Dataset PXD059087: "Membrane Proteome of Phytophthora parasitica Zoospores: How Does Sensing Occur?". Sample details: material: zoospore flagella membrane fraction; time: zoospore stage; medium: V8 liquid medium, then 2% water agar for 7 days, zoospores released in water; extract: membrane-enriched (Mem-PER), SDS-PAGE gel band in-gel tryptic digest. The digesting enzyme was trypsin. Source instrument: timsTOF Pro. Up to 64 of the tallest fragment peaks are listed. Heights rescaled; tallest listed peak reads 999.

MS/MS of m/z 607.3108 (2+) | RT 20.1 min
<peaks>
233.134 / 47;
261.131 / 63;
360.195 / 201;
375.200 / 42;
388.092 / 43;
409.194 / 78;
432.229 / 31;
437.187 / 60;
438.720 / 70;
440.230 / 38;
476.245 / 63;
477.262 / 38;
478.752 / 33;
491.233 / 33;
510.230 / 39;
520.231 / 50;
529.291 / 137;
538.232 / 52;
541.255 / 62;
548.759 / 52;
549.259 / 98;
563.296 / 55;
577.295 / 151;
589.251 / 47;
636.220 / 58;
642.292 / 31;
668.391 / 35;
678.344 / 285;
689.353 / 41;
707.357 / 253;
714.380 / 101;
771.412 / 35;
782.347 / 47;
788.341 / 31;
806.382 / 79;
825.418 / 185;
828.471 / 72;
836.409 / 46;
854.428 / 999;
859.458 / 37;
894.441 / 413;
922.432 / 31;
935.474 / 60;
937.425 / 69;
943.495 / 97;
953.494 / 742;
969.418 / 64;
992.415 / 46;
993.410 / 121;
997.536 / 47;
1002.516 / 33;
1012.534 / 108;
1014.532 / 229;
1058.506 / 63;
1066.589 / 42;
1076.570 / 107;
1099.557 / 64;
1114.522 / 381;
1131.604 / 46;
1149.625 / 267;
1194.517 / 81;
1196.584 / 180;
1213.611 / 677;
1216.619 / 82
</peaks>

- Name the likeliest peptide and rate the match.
  M(ox)LVFTEATGTK 0.99

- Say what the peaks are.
  a2 233.134; b2 261.131; b3 360.195; y5 477.262; y7-H2O 689.353; y7 707.357; y8-H2O 836.409; y8 854.428; y9-H2O 935.474; y9 953.494; y10 1066.589; parent 1213.611

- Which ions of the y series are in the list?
  y5, y7, y8, y9 and y10.